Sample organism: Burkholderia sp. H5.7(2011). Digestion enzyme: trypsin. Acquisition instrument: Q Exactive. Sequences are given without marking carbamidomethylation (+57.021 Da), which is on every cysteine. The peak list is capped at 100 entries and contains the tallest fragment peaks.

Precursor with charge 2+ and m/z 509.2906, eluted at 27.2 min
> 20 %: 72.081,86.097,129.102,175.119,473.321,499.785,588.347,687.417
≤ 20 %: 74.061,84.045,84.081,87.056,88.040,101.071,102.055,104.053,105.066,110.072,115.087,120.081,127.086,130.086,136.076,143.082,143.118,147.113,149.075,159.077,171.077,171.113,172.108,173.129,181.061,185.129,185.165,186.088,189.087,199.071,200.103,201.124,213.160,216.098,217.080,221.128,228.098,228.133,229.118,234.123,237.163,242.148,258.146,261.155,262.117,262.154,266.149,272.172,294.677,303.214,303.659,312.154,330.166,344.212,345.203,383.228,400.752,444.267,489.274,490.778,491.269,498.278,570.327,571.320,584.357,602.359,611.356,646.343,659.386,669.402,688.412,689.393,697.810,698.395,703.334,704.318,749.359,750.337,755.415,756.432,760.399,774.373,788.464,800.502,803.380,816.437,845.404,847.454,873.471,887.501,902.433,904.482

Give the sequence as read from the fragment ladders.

Given a precursor m/z of 509.2906 and a charge of 2+, the neutral mass equals 1016.567 Da.

The y series is read from the C-terminus and starts from water plus a proton (19.018):
y1 175.119: +156.101 = R
y2 262.154: +87.035 = S
y4 489.274: +227.120 = possibly A + R, or L/I + N, or Q + V
y5 602.359: +113.085 = L/I
y6 659.386: +57.027 = G
y8 847.454: +188.068 = possibly G + M, or S + T
y9 904.482: +57.028 = G
Intact peptide (MH+) less the final y ion: 113.09 = L/I

b ions read from the N-terminal end; the starting point is a proton (1.007):
b2 171.113: +170.106 = possibly A + V, or G + L/I
b3 258.146: +87.033 = S
b(n) 756.432: +498.286 = a gap, left open
How far from the last b ion to MH+ minus water? 243.13 = possibly D + K, or R + S

Between the cleavages of b 258.146 and y 659.386, by the precursor mass: 101.05 = T

Sequence with mass gaps: LGSTGL(227.120 Da)SR. L is written for L/I.

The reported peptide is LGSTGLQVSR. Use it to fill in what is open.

QV accounts for the 227.120 gap (calc. 227.127).
Calculated mass 1016.561 Da; observed 1016.567 Da.

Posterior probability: 0.90
Fragment annotation: Imm-L/I = 86.097, Imm-V = 72.081, y1 = 175.119, Imm-Q = 101.071, b2 = 171.113, y6 = 659.386, y9 = 904.482, Imm-Q-NH3 = 84.045, a2 = 143.118, b8 = 756.432, Imm-T = 74.061, y8 = 847.454, y4 = 489.274, y5 = 602.359, y2 = 262.154, b3 = 258.146, y5-H2O = 584.357
Looks chimeric with: IGAADDLAGGR, 2+, precursor 508.26. Ions: b3 = 242.148, y7 = 703.334, y8 = 774.373, y10 = 902.433